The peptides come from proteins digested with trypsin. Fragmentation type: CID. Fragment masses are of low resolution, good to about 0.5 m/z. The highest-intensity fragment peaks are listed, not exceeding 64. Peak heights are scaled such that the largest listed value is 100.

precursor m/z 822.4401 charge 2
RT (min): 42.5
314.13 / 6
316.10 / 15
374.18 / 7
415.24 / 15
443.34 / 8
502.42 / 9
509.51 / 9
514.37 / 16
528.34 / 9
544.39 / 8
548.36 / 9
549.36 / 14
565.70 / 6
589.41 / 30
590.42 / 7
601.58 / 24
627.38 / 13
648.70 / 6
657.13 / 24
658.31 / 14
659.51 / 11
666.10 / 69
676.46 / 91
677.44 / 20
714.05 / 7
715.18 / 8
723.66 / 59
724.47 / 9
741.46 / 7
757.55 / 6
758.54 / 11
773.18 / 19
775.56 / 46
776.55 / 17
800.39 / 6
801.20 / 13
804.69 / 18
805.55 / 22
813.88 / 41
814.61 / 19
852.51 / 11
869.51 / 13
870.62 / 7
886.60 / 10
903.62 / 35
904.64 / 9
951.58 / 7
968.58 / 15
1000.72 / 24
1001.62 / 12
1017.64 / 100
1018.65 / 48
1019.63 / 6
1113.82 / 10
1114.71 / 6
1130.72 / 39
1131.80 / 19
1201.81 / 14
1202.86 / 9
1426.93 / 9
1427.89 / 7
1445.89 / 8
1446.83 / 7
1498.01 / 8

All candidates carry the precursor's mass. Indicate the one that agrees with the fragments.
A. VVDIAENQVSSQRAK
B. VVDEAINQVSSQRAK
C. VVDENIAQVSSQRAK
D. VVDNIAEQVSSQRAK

VVDEAINQVSSQRAK, option B. In terms of matched b and y ions, the counts are 20 for A, 26 for B, 21 for C and 17 for D.

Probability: 99%
Ions assigned: b3 at 314.13 | a4 at 415.24 | b4 at 443.34 | y4 at 502.42 | y9^2 at 509.51 | b5 at 514.37 | y5 at 589.41 | y5 13C at 590.42 | y11^2 at 601.58 | b6 at 627.38 | y12-H2O^2 at 657.13 | y12^2 at 666.10 | y6 at 676.46 | y6 13C at 677.44 | b13^2 at 714.05 | y13^2 at 723.66 | b7 at 741.46 | y7-H2O at 757.55 | y7-NH3 at 758.54 | y14^2 at 773.18 | y7 at 775.56 | y7 13C at 776.55 | precursor-H2O^2 at 813.88 | b8-NH3 at 852.51 | b8 at 869.51 | b8 13C at 870.62 | y8-NH3 at 886.60 | y8 at 903.62 | y8 13C at 904.64 | b9-NH3 at 951.58 | b9 at 968.58 | y9 at 1017.64 | y9 13C at 1018.65 | y10 at 1130.72 | y10 13C at 1131.80 | y11 at 1201.81 | y11 13C at 1202.86 | b13 at 1426.93 | y13 at 1445.89 | y13 13C at 1446.83